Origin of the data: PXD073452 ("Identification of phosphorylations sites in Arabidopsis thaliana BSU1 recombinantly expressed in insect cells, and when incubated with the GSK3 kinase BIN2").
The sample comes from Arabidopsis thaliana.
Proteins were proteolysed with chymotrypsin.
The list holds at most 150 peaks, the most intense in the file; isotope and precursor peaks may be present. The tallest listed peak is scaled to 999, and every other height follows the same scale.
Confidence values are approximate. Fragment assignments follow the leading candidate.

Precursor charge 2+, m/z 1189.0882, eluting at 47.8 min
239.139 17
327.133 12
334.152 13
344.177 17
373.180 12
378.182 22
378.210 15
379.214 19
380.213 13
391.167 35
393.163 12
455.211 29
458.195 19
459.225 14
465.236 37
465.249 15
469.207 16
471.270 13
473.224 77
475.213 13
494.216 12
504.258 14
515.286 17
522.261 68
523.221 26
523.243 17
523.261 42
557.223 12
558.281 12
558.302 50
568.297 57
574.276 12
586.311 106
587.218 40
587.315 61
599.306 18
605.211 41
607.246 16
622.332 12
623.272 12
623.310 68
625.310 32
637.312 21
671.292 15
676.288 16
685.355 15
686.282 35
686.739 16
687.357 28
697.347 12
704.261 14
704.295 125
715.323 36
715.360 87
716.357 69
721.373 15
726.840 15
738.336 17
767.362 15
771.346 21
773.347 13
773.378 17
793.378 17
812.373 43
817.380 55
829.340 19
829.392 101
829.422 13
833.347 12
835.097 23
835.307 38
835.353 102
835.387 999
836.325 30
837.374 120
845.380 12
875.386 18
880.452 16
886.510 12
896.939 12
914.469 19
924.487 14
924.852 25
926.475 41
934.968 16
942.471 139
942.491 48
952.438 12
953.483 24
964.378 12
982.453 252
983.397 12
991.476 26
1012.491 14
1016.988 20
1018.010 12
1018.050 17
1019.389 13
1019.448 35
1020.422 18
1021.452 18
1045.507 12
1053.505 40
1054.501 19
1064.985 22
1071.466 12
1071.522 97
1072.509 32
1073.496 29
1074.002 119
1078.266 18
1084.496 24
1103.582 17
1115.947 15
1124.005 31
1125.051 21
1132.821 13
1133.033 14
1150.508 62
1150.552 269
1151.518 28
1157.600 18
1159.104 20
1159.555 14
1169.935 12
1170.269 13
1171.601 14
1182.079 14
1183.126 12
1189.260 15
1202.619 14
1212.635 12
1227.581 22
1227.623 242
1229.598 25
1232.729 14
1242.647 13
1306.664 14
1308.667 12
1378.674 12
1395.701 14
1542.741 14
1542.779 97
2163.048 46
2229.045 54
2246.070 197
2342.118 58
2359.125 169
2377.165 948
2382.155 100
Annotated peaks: b3 (344.177) | y3 (378.210) | int(GSM[+15.9949]V) (391.167) | b4-H2O (455.211) | y4 (465.236) | b4 (473.224) | y5-H2O (504.258) | y5 (522.261) | y5 M+1 (523.261) | b5-H2O (568.297) | b5 (586.311) | b5 M+1 (587.315) | y6 (623.310) | a6 (687.357) | b6-H2O (697.347) | b6 (715.360) | y7 (738.336) | b7-NH3 (812.373) | y8-H2O (817.380) | b7 (829.392) | y8 (835.387) | b8 (942.471) | y9 (982.453) | b18-H2O 2+ (991.476) | y10 (1053.505) | y10 M+1 (1054.501) | b19-H2O 2+ (1064.985) | b9 (1071.522) | y19-NH3 2+ (1073.496) | b19 2+ (1074.002) | y11 (1150.552) | b10 (1227.623) | y12-CH4SO (1242.647) | y12 (1306.664) | b12-NH3 (1378.674) | b12 (1395.701) | b13 (1542.779) | y19 (2163.048) | b20-NH3 (2229.045) | b20 (2246.070) | parent (2377.165)
Putative peptide: TIEEIENIERPAFPDTGSM[+15.9949]VL 0.99
Modifications: oxidation on M19 | Molecular formula: C103H165N25O37S | Monoisotopic mass: 2376.1519 Da | Matched intensity: 63% | Bond coverage: 19 of 20 | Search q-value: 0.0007 | Observed mass: 2376.162 Da | Order taken from the database: T1-I2